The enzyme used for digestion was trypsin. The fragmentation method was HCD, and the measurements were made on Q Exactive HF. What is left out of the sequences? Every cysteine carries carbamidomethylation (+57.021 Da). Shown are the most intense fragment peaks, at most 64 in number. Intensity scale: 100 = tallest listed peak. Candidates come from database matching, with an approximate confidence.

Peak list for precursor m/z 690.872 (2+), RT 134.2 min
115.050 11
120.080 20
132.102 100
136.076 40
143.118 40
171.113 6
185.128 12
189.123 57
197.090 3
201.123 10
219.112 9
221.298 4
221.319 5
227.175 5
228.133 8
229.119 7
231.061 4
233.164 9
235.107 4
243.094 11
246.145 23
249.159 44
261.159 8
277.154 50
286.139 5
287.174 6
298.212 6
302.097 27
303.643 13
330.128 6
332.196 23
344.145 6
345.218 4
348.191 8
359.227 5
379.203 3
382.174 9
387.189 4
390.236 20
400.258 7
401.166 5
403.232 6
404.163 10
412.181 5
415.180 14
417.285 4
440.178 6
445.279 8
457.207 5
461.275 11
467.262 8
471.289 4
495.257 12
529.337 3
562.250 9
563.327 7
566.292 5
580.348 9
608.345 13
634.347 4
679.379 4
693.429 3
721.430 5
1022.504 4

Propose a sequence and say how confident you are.
YLLAFLADDLGGL (prob. 0.99)

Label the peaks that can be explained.
y(1) (132.102), y(2) (189.123), y(3) (246.145), y(4) (359.227), b(2) (277.154), b(3) (390.236), b(4) (461.275), b(5) (608.345), b(6) (721.430), y(2)-H2O (171.113), y(3)-H2O (228.133), a(2) (249.159), a(5) (580.348), a(6) (693.429), internal GG (115.050), internal LA (185.128), internal DL-CO (201.123), internal AF (219.112), internal LL (227.175), internal DL (229.119), internal DD (231.061), internal FL-CO (233.164), internal FL (261.159), internal DLG (286.139), internal LLA (298.212), internal ADD (302.097), internal LAF (332.196), internal DDL (344.145), internal DDLG (401.166), internal AFLA (403.232), internal LADD (415.180), internal LLAF (445.279), F immonium (120.080), Y immonium (136.076)